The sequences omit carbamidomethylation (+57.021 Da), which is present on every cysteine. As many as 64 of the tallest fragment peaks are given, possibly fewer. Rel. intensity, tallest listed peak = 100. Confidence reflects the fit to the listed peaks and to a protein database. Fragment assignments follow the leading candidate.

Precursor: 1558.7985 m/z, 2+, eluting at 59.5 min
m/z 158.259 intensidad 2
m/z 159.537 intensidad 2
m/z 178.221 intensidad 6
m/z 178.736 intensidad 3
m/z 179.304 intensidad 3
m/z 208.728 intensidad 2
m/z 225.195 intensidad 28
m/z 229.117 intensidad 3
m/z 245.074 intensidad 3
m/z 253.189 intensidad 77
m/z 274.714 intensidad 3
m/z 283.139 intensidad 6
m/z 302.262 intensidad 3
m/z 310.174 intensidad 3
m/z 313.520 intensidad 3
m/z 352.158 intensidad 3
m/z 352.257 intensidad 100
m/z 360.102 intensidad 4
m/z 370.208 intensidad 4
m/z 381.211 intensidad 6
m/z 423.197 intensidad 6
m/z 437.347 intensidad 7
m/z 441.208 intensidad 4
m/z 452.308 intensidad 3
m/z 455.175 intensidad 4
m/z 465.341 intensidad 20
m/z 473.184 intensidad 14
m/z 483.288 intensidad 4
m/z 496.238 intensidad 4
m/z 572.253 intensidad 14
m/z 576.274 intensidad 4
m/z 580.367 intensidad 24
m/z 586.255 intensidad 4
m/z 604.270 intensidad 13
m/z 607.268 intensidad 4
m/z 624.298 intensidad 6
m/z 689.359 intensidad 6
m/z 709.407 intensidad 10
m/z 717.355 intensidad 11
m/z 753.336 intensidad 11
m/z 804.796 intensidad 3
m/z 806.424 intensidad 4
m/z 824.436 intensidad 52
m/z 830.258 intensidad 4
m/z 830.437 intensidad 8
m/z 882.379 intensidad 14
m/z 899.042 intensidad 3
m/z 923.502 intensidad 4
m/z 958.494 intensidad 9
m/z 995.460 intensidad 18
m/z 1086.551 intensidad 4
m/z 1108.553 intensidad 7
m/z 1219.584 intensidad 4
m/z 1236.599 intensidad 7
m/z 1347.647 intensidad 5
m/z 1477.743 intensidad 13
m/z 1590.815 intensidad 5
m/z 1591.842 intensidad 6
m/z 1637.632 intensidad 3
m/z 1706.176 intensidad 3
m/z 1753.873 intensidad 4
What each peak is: a2+ at 225.195 | ID internal at 229.117 | DE internal at 245.074 | b2+ at 253.189 | PGGA internal at 283.139 | y2+ at 310.174 | b3+ at 352.257 | DED internal at 360.102 | LQQ internal at 370.208 | y3+ at 381.211 | a4+ at 437.347 | PGGASA internal at 441.208 | b4+ at 465.341 | IDED internal at 473.184 | ILQQ internal at 483.288 | y4+ at 496.238 | b5+ at 580.367 | y5-NH3+ at 607.268 | y5+ at 624.298 | b6+ at 709.407 | y6+ at 753.336 | b7-H2O+ at 806.424 | b7+ at 824.436 | y7+ at 882.379 | b8+ at 923.502 | y8+ at 995.460 | y9+ at 1108.553 | y10-NH3+ at 1219.584 | y10+ at 1236.599 | y12+ at 1477.743 | y13+ at 1590.815
Candidates, best first:
* [Delta:H(2)C(2)]-LLVIDEDVPGGASAYILQQILEEQDAYK (high, 90%)
PTMs: an acetaldehyde adduct on the N-terminus | Calculated mass: 3115.5965 Da | Error: -4.5 ppm | Share of listed intensity explained: 76% | Backbone bonds with an ion: 18 of 27 | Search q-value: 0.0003 | Protein match: 3-methyl-2-oxobutanoate dehydrogenase (2-methylpropanoyl-transferring) (Fjoh_4512, A5FBA2) | Position in protein: 723-750 | Neutral mass: 3115.582 Da

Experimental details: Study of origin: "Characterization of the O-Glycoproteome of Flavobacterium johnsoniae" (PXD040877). Sample organism: Flavobacterium johnsoniae UW101. Protein cleavage by trypsin. What were the spectra measured on? Orbitrap Fusion Lumos.